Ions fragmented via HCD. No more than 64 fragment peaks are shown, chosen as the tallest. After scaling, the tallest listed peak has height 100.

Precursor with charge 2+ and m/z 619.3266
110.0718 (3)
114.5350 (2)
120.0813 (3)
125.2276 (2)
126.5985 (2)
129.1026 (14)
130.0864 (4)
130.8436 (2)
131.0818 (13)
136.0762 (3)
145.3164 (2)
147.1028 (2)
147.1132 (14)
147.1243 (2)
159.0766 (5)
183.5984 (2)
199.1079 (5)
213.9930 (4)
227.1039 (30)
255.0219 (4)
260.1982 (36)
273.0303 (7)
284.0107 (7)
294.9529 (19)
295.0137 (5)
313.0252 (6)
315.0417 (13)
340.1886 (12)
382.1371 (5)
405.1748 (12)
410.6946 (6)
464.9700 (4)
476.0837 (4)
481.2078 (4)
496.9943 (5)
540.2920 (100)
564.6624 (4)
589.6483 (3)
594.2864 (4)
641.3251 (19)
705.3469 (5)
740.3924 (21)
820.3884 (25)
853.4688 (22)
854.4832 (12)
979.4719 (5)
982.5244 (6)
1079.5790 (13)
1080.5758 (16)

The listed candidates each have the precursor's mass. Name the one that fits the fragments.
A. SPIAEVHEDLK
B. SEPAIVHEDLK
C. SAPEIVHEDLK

It is C, SAPEIVHEDLK. b and y ions matched: 4 for A, 5 for B and 9 for C.

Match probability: 99%
Fragment assignments: 147.1132 (y1), 260.1982 (y2), 641.3251 (y5), 740.3924 (y6), 853.4688 (y7), 982.5244 (y8), 1079.5790 (y9), 540.2920 (y9 2+), 159.0766 (b2), 129.1026 (y1-H2O), 130.0864 (y1-NH3), 131.0818 (a2), 199.1079 (internal-PE-CO), 227.1039 (internal-PE), 340.1886 (internal-PEI), 382.1371 (internal-HED), 481.2078 (internal-VHED), 110.0718 (H immonium), 1080.5758 (y9 iso1)